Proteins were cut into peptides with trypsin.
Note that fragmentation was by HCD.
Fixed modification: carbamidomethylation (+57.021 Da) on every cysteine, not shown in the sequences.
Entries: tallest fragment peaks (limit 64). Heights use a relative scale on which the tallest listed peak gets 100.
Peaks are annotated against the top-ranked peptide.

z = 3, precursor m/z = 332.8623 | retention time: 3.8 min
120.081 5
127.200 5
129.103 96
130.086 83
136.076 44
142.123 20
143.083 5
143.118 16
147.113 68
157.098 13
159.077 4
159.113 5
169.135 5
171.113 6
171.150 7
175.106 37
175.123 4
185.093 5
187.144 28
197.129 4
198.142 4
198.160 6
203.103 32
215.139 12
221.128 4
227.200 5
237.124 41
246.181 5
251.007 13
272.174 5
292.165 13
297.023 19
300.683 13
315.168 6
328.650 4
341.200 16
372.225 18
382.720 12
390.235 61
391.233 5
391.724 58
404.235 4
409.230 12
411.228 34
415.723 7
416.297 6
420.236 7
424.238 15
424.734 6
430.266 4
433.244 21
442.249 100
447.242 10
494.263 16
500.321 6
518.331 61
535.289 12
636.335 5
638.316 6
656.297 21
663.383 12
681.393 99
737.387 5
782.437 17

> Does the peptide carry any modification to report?
None to report.

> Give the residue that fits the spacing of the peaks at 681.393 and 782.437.
The residue mass of threonine (T) is 101.048, which matches the gap of 101.044.

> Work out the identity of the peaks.
147.113 y_1 +K, 246.181 y_2 +V, 390.235 y_4 +GS, 518.331 y_5 +K, 681.393 y_6 +Y, 341.200 y_6^2, 782.437 y_7 +T, 391.724 y_7^2, 442.249 y_8^2 +T, 215.139 b_2 +IT, 129.103 y_1-H2O, 130.086 y_1-NH3, 372.225 y_4-H2O, 500.321 y_5-H2O, 663.383 y_6-H2O, 382.720 y_7-H2O^2, 433.244 y_8-H2O^2, 197.129 b_2-H2O, 187.144 a_2, 175.106 int TT-CO, 185.093 int TT-H2O, 203.103 int TT, 292.165 int YK, 494.263 int TTYK, 136.076 Y immonium

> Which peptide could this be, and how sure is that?
1. ITTYKGSVK (near certain)